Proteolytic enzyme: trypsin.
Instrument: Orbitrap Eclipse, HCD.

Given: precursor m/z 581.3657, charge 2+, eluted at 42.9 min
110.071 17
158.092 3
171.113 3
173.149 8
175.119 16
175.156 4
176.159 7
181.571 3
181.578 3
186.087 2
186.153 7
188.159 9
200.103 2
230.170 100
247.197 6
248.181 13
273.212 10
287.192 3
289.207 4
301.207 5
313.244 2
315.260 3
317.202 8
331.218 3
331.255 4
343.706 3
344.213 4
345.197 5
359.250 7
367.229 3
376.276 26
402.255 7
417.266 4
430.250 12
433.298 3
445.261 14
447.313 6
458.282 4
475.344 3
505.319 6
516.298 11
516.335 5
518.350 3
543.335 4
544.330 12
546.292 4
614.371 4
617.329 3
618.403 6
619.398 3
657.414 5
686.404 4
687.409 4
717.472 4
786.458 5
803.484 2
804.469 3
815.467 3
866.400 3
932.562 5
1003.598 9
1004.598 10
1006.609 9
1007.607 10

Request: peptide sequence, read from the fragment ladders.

The precursor ion (m/z 581.3657, charge 2+) has a neutral mass of 1160.717 Da.

Start at 19.018 (water plus a proton) and follow the y series from the C-terminus:
y1 376.276: +357.258 = K(+229.16)
y2 447.313: +71.037 = A
y4 619.398: +172.085 = a gap that may be A + T (this step gives no order)
From: last y ion; to: whole peptide (MH+); difference: 542.33 = an unread stretch

Here is the b series, read from the N-terminus and starting from a proton (1.007):
b1 301.207: +300.200 = A with the terminal +229.16
b2 430.250: +129.043 = E
b3 543.335: +113.085 = L/I
b4 614.371: +71.036 = A
b6 786.458: +172.087 = a gap that may be A + T (this step gives no order)
How far from the last b ion to MH+ minus water? 357.26 = K(+229.16)

Across the two ladders, b 614.371 to the complement of y 447.313: 101.05 = T

The sequence assigned to this spectrum is (+229.16)-AEIATAK(+229.16), and its computed mass is 1160.717 Da. The ladders do not distinguish L from I.

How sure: almost certain
Assigned peaks:
230.170: intact tag
273.212: a1
301.207: b1
359.250: y1-NH3
376.276: y1
402.255: a2
430.250: b2
447.313: y2
543.335: b3
614.371: b4
619.398: y4
786.458: b6